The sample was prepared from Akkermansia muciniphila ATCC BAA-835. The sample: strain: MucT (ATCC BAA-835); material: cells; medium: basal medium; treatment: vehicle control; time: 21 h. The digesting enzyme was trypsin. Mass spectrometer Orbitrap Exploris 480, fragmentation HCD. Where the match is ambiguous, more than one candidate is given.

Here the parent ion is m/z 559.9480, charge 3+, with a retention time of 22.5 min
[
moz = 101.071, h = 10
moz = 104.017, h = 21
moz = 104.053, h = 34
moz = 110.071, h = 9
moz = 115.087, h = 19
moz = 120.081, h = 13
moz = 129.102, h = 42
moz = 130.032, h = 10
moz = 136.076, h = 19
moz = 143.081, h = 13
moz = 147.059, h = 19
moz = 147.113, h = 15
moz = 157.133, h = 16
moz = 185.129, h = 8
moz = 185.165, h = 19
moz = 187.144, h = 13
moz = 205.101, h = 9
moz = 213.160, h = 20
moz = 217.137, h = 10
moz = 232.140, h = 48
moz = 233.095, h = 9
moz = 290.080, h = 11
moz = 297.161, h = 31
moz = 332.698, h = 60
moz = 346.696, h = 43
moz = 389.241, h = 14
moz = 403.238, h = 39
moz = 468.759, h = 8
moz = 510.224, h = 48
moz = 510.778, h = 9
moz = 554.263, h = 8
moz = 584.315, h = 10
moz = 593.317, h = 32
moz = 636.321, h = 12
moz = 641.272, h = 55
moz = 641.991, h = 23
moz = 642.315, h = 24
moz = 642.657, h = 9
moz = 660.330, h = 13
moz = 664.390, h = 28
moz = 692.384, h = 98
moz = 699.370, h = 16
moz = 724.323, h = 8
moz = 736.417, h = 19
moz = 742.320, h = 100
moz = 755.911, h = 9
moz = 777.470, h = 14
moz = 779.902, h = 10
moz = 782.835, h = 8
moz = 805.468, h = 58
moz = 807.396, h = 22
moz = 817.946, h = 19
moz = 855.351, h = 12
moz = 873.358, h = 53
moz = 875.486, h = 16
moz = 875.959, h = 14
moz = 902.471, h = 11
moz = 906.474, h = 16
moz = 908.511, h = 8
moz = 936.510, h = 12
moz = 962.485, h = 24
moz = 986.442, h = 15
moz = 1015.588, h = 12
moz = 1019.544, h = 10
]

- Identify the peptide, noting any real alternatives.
  1. IRHEGVLMTMYDGR [near certain]

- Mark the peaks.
  104.053 -> M immonium; 110.071 -> H immonium; 136.076 -> Y immonium; 185.165 -> int. VL-CO; 205.101 -> int. MT-CO; 213.160 -> int. VL; 232.140 -> y2+; 233.095 -> int. MT; 297.161 -> b5++; 346.696 -> b6++; 389.241 -> b3-H2O+; 403.238 -> b7++; 468.759 -> b8++; 593.317 -> b5+; 641.272 -> y5+; 664.390 -> a6+; 692.384 -> b6+; 742.320 -> y6+; 777.470 -> a7+; 805.468 -> b7+; 855.351 -> y7-H2O+; 873.358 -> y7+; 908.511 -> a8+; 936.510 -> b8+; 986.442 -> y8+; 1019.544 -> b9-H2O+